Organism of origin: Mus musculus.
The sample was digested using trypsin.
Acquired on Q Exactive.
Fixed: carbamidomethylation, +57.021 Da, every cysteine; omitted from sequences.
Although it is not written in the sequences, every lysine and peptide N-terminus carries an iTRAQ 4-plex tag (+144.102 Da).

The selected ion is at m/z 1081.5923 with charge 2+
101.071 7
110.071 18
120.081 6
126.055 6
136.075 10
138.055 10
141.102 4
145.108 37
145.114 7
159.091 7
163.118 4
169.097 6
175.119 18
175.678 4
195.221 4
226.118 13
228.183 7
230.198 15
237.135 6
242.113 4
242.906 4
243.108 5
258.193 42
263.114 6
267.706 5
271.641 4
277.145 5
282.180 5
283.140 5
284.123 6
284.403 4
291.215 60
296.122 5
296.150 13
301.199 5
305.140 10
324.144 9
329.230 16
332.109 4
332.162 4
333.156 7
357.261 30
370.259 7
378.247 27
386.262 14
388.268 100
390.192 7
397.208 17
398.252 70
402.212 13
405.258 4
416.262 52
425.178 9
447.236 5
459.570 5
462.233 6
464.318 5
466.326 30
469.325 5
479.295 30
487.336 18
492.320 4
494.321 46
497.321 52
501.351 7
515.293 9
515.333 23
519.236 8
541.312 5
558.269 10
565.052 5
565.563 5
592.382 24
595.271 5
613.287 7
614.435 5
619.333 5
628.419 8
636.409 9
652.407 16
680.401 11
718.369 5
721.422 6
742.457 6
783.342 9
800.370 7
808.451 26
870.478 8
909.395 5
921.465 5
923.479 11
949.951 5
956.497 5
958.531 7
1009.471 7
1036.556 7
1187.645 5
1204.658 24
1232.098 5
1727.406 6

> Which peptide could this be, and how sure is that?
LASVLNTDPALDSELTSK
Assignment confidence: 99%
Other candidates: none in contention

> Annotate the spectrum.
141.10 [int PA-CO], 145.11 [intact tag], 169.10 [int PA], 230.20 [a1], 258.19 [b1], 282.18 [int PAL], 284.12 [int DPA], 291.22 [y1], 329.23 [b2], 332.11 [int DSE], 378.25 [y2], 388.27 [a3], 397.21 [int DPAL], 398.25 [b3-H2O], 416.26 [b3], 479.30 [y3], 487.34 [a4], 497.32 [b4-H2O], 515.33 [b4], 592.38 [y4], 613.29 [int PALDSE], 628.42 [b5], 721.42 [y5], 742.46 [b6], 808.45 [y6], 923.48 [y7], 958.53 [b8], 1036.56 [y8], 1204.66 [y10]

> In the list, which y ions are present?
y1, y2, y3, y4, y5, y6, y7, y8 and y10.

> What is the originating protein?
Dipeptidyl peptidase 3 (Dpp3, Q99KK7), residues 216 to 233 (other genes whose proteins hold it: 1).